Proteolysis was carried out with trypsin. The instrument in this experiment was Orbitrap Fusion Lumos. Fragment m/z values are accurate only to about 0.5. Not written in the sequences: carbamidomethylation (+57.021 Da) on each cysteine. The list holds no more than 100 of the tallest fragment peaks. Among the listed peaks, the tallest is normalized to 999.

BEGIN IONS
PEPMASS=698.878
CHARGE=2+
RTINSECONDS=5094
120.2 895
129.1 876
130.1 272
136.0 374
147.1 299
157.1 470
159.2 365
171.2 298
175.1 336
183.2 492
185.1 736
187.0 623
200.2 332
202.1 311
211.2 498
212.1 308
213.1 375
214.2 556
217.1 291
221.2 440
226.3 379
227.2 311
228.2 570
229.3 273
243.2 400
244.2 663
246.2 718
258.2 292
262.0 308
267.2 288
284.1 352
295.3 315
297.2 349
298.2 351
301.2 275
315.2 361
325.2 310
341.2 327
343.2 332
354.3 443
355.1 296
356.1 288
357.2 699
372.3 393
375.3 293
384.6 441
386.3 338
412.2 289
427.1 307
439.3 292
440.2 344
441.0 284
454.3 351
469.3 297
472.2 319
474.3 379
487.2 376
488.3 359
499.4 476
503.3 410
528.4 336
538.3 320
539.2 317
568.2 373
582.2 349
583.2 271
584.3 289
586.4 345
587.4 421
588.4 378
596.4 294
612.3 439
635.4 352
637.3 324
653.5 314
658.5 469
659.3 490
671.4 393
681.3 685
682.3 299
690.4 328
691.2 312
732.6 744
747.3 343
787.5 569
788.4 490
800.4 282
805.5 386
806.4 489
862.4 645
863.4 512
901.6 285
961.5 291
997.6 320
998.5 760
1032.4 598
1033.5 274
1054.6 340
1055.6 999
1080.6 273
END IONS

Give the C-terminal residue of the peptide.
R (arginine).

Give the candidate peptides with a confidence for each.
GVGEGPIEAIIDAR (confident)

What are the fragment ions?
129.1: a(2)
157.1: b(2)
175.1: y(1)
214.2: b(3)
228.2: y(2)-H2O
246.2: y(2)
325.2: b(4)-H2O
343.2: b(4)
469.3: a(6)
474.3: y(4)
499.4: y(9)++
587.4: y(5)
658.5: y(6)
787.5: y(7)
997.6: y(9)
1054.6: y(10)

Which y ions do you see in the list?
y1, y2, y4, y5, y6, y7, y9 and y10.

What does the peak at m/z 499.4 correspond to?
The ion y(9)++ gives the peak at m/z 499.4; it corresponds to the last 9 residues (PIEAIIDAR), charge 2+.

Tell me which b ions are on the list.
b2, b3 and b4.

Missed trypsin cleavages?
None present.